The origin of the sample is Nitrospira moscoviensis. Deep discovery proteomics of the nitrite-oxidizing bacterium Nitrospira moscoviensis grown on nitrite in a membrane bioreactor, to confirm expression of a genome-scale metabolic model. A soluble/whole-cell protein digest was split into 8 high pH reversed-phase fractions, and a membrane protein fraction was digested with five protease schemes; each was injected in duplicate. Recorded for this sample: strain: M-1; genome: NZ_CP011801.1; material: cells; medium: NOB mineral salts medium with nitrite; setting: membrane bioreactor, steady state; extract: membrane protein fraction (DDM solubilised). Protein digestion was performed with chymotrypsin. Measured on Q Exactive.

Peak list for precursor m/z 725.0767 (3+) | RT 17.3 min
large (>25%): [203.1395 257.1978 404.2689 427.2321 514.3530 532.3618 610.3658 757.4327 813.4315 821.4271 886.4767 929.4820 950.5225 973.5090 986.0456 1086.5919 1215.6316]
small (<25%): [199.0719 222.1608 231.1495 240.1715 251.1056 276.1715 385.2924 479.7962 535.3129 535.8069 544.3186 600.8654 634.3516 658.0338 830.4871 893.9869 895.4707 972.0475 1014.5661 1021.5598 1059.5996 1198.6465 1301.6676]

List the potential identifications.
1) KKKFPSNKELSEARAANAAL	99%

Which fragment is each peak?
y2	203.1395
b2-NH3	240.1715
b2	257.1978
internal KF	276.1715
b3	385.2924
internal KKF	404.2689
internal PSNK	427.2321
b8²⁺	479.7962
b4-H2O	514.3530
b4	532.3618
b9-H2O²⁺	535.3129
b9-NH3²⁺	535.8069
b9²⁺	544.3186
b10²⁺	600.8654
y8	757.4327
y16²⁺	821.4271
b7	830.4871
y9	886.4767
b17²⁺	950.5225
y10	973.5090
b18²⁺	986.0456
b19²⁺	1021.5598
y11	1086.5919
y12	1215.6316

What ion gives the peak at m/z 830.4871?
Ion b7 is the peak at m/z 830.4871: the first 7 residues (KKKFPSN), charge 1+.

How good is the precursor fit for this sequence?
Expected m/z 725.0744; deviation +3.1 ppm.

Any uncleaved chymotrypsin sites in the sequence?
Uncut after L10; total 1.

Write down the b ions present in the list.
b2, b3, b4, b7, b8, b9, b10, b17, b18 and b19.